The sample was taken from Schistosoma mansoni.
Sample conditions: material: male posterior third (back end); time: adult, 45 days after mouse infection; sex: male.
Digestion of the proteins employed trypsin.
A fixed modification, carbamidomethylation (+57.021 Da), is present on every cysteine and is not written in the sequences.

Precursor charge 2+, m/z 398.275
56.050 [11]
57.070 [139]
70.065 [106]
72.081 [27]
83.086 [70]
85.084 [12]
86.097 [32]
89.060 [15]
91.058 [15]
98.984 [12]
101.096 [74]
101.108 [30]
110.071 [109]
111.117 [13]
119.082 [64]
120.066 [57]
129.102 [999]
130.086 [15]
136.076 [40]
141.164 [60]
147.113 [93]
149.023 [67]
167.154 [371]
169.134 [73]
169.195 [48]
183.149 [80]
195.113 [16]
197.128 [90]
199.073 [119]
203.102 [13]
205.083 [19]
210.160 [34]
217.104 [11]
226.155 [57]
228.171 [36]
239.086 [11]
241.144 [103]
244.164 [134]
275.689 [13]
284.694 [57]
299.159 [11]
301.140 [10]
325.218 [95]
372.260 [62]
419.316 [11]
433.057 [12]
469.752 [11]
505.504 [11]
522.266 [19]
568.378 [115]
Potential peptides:
1. KVPVKPK, 95%
PTMs: none; Share of listed intensity explained: 50%; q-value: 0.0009; Observed mass: 794.535 Da
Peak assignments: 147.11 (y1) | 244.16 (y2) | 372.26 (y3) | 568.38 (y5) | 284.69 (y5²⁺) | 228.17 (b2) | 325.22 (b3) | 129.10 (y1-H2O) | 130.09 (y1-NH3) | 226.16 (y2-H2O) | 210.16 (b2-H2O) | 101.11 (a1) | 70.07 (Imm-P) | 72.08 (Imm-V)